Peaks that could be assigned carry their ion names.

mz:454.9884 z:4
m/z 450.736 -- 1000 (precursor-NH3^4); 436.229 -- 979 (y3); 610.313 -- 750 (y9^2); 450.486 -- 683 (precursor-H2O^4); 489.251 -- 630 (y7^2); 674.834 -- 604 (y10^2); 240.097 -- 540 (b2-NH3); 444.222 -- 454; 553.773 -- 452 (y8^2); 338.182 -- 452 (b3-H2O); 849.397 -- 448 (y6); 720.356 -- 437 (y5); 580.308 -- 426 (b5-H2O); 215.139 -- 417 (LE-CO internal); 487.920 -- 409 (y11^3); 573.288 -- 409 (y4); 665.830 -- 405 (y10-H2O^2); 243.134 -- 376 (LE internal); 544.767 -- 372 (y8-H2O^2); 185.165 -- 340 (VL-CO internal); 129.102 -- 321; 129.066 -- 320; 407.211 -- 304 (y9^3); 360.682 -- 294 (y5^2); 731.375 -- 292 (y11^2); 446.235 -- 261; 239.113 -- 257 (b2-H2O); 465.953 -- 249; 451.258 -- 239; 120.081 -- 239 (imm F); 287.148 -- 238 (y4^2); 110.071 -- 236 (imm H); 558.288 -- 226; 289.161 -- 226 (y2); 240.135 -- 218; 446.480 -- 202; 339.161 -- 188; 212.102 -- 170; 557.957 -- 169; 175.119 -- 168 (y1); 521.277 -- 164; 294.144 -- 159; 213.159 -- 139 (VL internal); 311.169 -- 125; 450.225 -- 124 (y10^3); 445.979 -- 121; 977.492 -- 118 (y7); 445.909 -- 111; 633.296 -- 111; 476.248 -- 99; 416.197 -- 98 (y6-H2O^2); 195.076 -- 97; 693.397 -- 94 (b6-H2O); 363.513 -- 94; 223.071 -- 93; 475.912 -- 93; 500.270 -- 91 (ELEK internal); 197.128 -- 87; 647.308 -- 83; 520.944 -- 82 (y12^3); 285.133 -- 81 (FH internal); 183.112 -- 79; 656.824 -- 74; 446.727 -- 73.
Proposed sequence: QQVLELEKEFHFNR (prob. 0.99)
Formula: C82H125N23O24
Mass error: -1.3 ppm
Matched intensity: 74%
Backbone bonds with an ion: 12 of 13
Stretches of unproven order: none

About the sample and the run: Organism: Homo sapiens. Peptides were generated by digestion with trypsin. Fragmentation = HCD.